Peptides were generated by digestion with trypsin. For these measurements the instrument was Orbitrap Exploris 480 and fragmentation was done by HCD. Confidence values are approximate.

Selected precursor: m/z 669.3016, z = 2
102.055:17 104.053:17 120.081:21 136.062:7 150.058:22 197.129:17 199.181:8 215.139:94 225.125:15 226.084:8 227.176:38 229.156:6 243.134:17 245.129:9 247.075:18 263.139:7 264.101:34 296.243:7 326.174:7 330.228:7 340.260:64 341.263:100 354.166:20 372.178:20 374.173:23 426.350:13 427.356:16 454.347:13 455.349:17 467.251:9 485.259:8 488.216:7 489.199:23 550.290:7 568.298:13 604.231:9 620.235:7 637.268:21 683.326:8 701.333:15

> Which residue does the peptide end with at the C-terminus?
Methionine (M)

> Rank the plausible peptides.
1. EIELTDPFENM [99%]

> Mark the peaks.
a1 at 102.06; Imm-M at 104.05; Imm-F at 120.08; y1 at 150.06; a2 at 215.14; b2-H2O at 225.13; b2 at 243.13; internal PF at 245.13; y2-NH3 at 247.08; y2 at 264.10; b3-H2O at 354.17; b3 at 372.18; internal PFE at 374.17; b4-H2O at 467.25; b4 at 485.26; internal PFEN at 488.22; internal DPFE at 489.20; b5-H2O at 568.30; y5-NH3 at 620.24; y5 at 637.27; b6-H2O at 683.33; b6 at 701.33